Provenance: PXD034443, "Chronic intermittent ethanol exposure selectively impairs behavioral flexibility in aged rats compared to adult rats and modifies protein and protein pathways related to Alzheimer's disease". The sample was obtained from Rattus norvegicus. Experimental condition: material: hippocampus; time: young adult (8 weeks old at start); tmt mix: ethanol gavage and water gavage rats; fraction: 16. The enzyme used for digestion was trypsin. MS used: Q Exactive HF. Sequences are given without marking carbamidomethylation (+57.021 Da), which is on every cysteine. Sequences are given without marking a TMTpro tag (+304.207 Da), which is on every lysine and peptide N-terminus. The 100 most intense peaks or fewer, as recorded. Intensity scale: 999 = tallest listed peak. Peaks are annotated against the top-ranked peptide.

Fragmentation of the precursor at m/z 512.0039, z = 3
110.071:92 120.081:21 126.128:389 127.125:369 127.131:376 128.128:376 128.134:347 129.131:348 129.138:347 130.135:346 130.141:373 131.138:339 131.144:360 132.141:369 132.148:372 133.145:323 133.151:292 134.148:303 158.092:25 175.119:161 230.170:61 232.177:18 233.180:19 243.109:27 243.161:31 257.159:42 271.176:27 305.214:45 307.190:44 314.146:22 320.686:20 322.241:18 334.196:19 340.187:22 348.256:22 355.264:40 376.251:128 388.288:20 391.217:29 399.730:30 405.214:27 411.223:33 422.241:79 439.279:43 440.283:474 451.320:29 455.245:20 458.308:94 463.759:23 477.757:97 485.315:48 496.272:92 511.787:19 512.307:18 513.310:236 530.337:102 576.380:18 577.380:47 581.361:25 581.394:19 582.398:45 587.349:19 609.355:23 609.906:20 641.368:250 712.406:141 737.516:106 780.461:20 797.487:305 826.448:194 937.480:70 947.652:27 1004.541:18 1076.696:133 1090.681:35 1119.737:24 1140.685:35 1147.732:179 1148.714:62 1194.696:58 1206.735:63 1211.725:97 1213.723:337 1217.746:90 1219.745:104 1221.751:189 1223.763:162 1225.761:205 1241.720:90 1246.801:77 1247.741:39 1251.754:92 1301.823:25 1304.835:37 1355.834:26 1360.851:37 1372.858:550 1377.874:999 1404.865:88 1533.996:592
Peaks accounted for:
175.12: y1
458.31: y4
587.35: y5
797.49: y7
737.52: b1
947.65: b3
1076.70: b4
1147.73: b5
1246.80: b6
158.09: y1-NH3
271.18: y2-NH3
780.46: y7-NH3
530.34: b4-NH3^2+
1119.74: a5
1534.00: precursor
305.21: intact tag
126.13: reporter ion
127.13: reporter ion
127.13: reporter ion
128.13: reporter ion
128.13: reporter ion
129.13: reporter ion
129.14: reporter ion
130.14: reporter ion
130.14: reporter ion
131.14: reporter ion
131.14: reporter ion
132.14: reporter ion
132.15: reporter ion
133.15: reporter ion
133.15: reporter ion
134.15: reporter ion
Suggested sequence: KPLEAVLR (prob. 99%)
Mods: only the fixed ones
Chemical formula: C58[13C]14H126N14[15N]4O17
Monoisotopic mass: 1532.9899 Da
Explained intensity: 55%
Bond coverage: 6 of 7
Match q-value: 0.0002
Protein: Metastasis-associated protein MTA1 (Mta1, Q62599)
Species: Rattus norvegicus
Measured neutral mass: 1532.990 Da